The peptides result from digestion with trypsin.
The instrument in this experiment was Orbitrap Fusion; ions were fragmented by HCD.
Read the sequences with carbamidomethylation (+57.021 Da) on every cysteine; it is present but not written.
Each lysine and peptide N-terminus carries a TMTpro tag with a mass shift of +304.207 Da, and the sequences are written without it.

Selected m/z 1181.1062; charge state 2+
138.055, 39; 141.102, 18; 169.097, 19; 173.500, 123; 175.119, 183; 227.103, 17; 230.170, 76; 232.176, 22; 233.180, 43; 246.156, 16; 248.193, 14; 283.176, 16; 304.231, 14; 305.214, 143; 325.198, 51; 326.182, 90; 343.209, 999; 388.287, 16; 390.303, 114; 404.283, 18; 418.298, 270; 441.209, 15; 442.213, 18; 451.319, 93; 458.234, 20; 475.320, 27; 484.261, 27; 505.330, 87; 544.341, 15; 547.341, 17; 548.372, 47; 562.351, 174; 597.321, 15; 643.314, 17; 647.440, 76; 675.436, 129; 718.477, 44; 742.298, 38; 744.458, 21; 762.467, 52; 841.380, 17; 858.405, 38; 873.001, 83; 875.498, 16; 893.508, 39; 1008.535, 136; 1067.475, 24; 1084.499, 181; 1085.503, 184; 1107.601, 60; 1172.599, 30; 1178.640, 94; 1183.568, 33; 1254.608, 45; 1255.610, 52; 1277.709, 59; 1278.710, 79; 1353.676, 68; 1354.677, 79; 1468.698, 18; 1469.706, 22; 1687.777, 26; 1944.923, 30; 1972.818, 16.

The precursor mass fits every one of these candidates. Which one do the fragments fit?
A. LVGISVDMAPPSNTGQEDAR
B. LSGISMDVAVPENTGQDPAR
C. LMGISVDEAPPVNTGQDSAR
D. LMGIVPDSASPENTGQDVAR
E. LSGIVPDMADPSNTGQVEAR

Answer: B (LSGISMDVAVPENTGQDPAR). Matched b and y ions per candidate: 3 for A, 21 for B, 3 for C, 3 for D and 6 for E.

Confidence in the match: 99%
Ion assignments: 175.119 -> y1 +R, 246.156 -> y2 +A, 343.209 -> y3 +P, 458.234 -> y4 +D, 643.314 -> y6 +GQ, 858.405 -> y8 +NT, 1084.499 -> y10 +PE, 1183.568 -> y11 +V, 1254.608 -> y12 +A, 1353.676 -> y13 +V, 1468.698 -> y14 +D, 418.298 -> b1 +L, 505.330 -> b2 +S, 562.351 -> b3 +G, 675.436 -> b4 +I, 762.467 -> b5 +S, 893.508 -> b6 +M, 1008.535 -> b7 +D, 1107.601 -> b8 +V, 1178.640 -> b9 +A, 1277.709 -> b10 +V, 325.198 -> y3-H2O, 326.182 -> y3-NH3, 441.209 -> y4-NH3, 841.380 -> y8-NH3, 1067.475 -> y10-NH3, 544.341 -> b3-H2O, 744.458 -> b5-H2O, 875.498 -> b6-H2O, 390.303 -> a1, 647.440 -> a4, 1172.599 -> precursor-NH3²⁺, 141.102 -> int. PA-CO, 169.097 -> int. PA, 227.103 -> int. PE, 305.214 -> whole tag, 1085.503 -> y10 13C, 1255.610 -> y12 13C, 1278.710 -> b10 13C, 1354.677 -> y13 13C, 1469.706 -> y14 13C